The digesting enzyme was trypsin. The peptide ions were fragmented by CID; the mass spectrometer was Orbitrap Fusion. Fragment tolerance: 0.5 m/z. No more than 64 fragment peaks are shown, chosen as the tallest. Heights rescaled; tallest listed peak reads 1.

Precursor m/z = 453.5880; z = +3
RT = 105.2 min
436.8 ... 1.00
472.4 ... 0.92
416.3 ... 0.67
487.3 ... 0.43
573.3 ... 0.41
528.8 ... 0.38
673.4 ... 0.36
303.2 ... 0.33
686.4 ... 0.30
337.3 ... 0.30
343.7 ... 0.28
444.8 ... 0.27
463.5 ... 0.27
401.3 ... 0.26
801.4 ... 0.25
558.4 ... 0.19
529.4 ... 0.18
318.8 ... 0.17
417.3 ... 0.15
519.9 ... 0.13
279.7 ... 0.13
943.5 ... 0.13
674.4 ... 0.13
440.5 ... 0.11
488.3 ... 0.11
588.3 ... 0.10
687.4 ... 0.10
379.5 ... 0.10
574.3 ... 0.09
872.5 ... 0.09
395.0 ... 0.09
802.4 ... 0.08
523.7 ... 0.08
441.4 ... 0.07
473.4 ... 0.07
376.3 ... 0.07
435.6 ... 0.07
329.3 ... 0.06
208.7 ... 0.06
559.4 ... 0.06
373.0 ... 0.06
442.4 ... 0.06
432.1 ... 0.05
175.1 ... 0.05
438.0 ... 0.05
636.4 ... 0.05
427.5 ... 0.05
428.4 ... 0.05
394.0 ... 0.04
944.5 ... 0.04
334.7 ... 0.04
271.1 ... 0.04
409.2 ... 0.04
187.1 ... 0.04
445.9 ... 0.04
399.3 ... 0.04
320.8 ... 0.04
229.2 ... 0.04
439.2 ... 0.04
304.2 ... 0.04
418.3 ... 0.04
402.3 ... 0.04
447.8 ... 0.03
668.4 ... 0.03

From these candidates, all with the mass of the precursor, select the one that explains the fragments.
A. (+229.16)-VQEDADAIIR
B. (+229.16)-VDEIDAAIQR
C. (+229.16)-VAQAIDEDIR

(+229.16)-VDEIDAAIQR, candidate B. Matched ions (b and y): 4 for A, 16 for B and 4 for C.

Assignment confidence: very strong
Assigned peaks: b_6^2+ (436.8) | b_7^2+ (472.4) | y_3 (416.3) | y_4 (487.3) | b_3 (573.3) | b_8^2+ (528.8) | y_6 (673.4) | y_2 (303.2) | b_4 (686.4) | y_6^2+ (337.3) | b_4^2+ (343.7) | b_7-H2O^2+ (463.5) | b_5^2+ (401.3) | b_5 (801.4) | y_5 (558.4) | y_3 iso1 (417.3) | b_8-H2O^2+ (519.9) | y_5^2+ (279.7) | b_7 (943.5) | y_6 iso1 (674.4) | y_4 iso1 (488.3) | b_4 iso1 (687.4) | b_3 iso1 (574.3) | b_6 (872.5) | b_5 iso1 (802.4) | b_1 (329.3) | y_3^2+ (208.7) | y_5 iso1 (559.4) | y_1 (175.1) | b_7 iso1 (944.5) | y_3-NH3 (399.3) | b_4-H2O (668.4)